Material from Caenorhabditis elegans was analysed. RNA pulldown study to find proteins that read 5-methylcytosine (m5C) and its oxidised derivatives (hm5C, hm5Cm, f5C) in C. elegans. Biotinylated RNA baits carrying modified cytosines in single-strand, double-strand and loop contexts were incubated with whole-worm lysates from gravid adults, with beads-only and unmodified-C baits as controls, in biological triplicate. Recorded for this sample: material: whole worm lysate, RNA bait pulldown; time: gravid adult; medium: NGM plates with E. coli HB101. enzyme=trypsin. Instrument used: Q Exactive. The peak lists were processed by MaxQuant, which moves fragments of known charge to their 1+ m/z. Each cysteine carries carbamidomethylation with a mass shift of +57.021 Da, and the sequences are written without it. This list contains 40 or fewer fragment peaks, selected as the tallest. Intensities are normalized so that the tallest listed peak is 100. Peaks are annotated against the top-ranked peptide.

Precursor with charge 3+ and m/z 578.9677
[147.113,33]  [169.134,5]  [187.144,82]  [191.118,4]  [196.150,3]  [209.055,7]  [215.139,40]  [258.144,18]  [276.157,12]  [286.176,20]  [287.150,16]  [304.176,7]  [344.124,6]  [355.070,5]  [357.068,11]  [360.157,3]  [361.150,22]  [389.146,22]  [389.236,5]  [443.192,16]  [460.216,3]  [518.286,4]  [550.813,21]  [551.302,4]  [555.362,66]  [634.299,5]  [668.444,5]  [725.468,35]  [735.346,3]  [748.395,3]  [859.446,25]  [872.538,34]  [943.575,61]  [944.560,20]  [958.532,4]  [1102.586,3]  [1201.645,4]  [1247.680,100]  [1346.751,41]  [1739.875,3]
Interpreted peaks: 147.11 = y1, 276.16 = y2, 389.24 = y3, 518.29 = y4, 748.40 = y6, 550.81 = y9 2+, 1247.68 = y10, 1346.75 = y11, 389.15 = b3, 258.14 = y2-H2O, 209.06 = b2-NH3, 361.15 = a3, 360.16 = int MVE
Candidates, best first:
1) (pyro)-QNYVFRPVMVEIEK, probability 0.98
PTMs: cyclisation to pyroglutamate on the N-terminus; Elemental formula: C80H123N19O22S; Theoretical neutral mass: 1733.8811 Da; Precursor error: +0.1 ppm; Share of listed intensity explained: 37%; Cleavages seen: 8 of 13; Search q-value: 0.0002; Measured neutral mass: 1733.881 Da; Residues the ladder does not order: Q1-Y3, R6-V8, M9-V10